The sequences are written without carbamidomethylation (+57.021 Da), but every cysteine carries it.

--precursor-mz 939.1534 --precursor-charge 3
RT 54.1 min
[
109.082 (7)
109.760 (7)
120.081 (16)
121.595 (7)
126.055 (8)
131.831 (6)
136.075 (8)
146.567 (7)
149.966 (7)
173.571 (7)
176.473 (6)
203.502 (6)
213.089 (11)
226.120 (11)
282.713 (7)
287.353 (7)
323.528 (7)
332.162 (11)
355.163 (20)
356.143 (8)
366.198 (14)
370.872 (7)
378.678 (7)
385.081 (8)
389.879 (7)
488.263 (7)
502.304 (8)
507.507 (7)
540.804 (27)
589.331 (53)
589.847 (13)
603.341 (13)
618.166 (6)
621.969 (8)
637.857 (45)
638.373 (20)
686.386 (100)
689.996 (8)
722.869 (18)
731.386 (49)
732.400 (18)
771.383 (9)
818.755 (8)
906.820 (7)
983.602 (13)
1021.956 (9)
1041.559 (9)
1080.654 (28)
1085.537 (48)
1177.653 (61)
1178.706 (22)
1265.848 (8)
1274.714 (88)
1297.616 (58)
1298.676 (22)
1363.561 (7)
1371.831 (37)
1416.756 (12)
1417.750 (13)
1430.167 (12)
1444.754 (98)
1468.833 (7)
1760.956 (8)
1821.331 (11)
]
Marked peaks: 120.081 -> b2-17(2+) | 226.120 -> internal QP | 355.163 -> internal PQE | 366.198 -> b6(2+) | 540.804 -> y9(2+) | 589.331 -> y10(2+) | 637.857 -> y11(2+) | 686.386 -> y12(2+) | 731.386 -> b6 | 771.383 -> b13(2+) | 1085.537 -> b9 | 1177.653 -> y10 | 1274.714 -> y11 | 1297.616 -> b11
Suggested sequence: VREAFQPQEPDFPPPPPDLEQLRL
Reliability: 90%
PTMs: none
Elemental formula: C129H195N33O38
Monoisotopic mass: 2814.4341 Da
Error: +1.5 ppm
Backbone bonds with an ion: 7 of 23
Source protein: Vinculin (VCL, P18206)
Position in protein: 831-854
Observed mass: 2814.438 Da

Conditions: Organism of origin: Homo sapiens. Fragmentation | HCD.